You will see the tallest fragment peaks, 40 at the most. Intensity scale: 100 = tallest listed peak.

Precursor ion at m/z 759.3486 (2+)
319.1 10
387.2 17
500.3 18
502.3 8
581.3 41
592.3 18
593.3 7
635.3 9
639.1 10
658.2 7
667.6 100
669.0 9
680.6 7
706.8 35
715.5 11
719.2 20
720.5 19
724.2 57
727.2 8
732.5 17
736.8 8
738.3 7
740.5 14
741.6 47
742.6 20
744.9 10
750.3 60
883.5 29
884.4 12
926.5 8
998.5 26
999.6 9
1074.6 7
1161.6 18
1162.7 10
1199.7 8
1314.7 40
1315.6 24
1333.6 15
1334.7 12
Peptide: ALGDYDYKC(pam)VDGK (confidence 75%); else another sequence or form (confidence 25%)
Assigned peaks: 667.6 = y11²⁺; 750.3 = parent-H2O²⁺; 724.2 = y12²⁺; 581.3 = y9²⁺; 1314.7 = b11; 883.5 = y7; 998.5 = y8; 720.5 = y6; 592.3 = y5; 1161.6 = y9; 1333.6 = y11; 884.4 = y7 iso1; 1334.7 = y11 iso1; 639.1 = y10²⁺; 319.1 = y3; 1162.7 = y9 iso1; 635.3 = b6; 999.6 = y8 iso1; 502.3 = b5-H2O; 926.5 = b8; 1199.7 = b10; 593.3 = y5 iso1

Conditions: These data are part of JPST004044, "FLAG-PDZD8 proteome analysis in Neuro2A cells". The sample derives from Mus musculus. Sample conditions: strain: Neuro2A; material: cells; extract: FLAG immunoprecipitate. Digestion enzyme: trypsin. These spectra were measured on LTQ Orbitrap. Expect fragment mass errors of up to 0.5 m/z.